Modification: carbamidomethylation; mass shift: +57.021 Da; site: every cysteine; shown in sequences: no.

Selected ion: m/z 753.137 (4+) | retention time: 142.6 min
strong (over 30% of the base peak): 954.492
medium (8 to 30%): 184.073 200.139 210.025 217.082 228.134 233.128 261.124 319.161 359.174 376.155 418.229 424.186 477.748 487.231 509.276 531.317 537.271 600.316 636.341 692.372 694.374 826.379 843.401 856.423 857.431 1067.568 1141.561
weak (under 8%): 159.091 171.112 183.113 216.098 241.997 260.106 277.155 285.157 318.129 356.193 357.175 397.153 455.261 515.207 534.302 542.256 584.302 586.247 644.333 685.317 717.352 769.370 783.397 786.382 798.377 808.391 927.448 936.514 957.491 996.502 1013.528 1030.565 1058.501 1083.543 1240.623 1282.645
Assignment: NLMQIDAGLGQVVATDTSQIPYYLVGDK - very high, 99%
Mods: none; Formula: C133H213N33O44S; Theoretical neutral mass: 3008.5165 Da; Bonds covered: 18 of 27; Observed mass: 3008.519 Da; Order not shown by the fragments: N1-L2, D6-A7, L9-G10, V13-D16, S18-Q19, G26-K28
Assigned peaks:
m/z 171.112: internal-GL
m/z 200.139: a2
m/z 216.098: internal-SQ
m/z 217.082: internal-TD
m/z 228.134: b2
m/z 233.128: internal-PY-28
m/z 260.106: internal-MQ
m/z 261.124: internal-PY
m/z 277.155: internal-YL
m/z 285.157: internal-GQV
m/z 318.129: internal-TDT
m/z 319.161: y3
m/z 356.193: internal-GLGQ
m/z 357.175: internal-QID
m/z 359.174: b3
m/z 418.229: y4
m/z 424.186: internal-PYY
m/z 477.748: y8^2
m/z 487.231: b4
m/z 531.317: y5
m/z 534.302: y9^2
m/z 537.271: internal-IPYY
m/z 600.316: b5
m/z 636.341: internal-PYYLV
m/z 692.372: y12^2
m/z 694.374: y6
m/z 769.370: b7-17
m/z 786.382: b7
m/z 826.379: b8-17
m/z 843.401: b8
m/z 857.431: y7
m/z 954.492: y8
m/z 1013.528: b10
m/z 1067.568: y9
m/z 1141.561: b11
m/z 1240.623: b12
m/z 1282.645: y11

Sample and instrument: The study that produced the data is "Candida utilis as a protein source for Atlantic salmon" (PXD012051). Organism: Salmo salar. Conditions of this sample: material: blood plasma. Digestion enzyme: trypsin. Mass spectrometer used: Q Exactive.